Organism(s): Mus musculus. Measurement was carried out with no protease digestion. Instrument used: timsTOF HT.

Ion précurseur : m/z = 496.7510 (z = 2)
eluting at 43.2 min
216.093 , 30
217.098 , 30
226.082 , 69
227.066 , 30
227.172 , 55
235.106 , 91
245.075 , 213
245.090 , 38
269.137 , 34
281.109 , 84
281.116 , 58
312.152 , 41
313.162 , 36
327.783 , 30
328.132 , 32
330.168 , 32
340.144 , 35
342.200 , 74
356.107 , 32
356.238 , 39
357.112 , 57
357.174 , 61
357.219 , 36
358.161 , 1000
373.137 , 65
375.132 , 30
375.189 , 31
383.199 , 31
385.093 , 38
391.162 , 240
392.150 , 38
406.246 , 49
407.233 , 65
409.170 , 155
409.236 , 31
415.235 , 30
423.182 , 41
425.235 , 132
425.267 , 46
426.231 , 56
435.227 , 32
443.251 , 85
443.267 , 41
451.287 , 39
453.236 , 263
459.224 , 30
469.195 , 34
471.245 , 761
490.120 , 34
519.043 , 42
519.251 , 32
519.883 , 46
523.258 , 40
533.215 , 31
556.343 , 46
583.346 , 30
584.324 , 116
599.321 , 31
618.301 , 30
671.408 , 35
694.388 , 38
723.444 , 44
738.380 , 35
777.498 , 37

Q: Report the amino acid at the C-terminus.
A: F, phenylalanine.

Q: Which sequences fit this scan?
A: EDLLLQDF (confidence 95%)

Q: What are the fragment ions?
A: 281.116 = y2 +DF | 409.170 = y3 +Q | 245.075 = b2 +ED | 358.161 = b3 +L | 471.245 = b4 +L | 584.324 = b5 +L | 391.162 = y3-H2O | 392.150 = y3-NH3 | 618.301 = y5-NH3 | 227.066 = b2-H2O | 340.144 = b3-H2O | 453.236 = b4-H2O | 694.388 = b6-H2O | 330.168 = a3 | 443.251 = a4 | 342.200 = int DLL | 357.174 = int LQD

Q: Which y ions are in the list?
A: y2 and y3.

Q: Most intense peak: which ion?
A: What appears at m/z 358.161 is b3, namely the first 3 residues (EDL), charge 1+.

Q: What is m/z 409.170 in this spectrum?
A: Peak at m/z 409.170, assigned y3: the last 3 residues (QDF), charge 1+.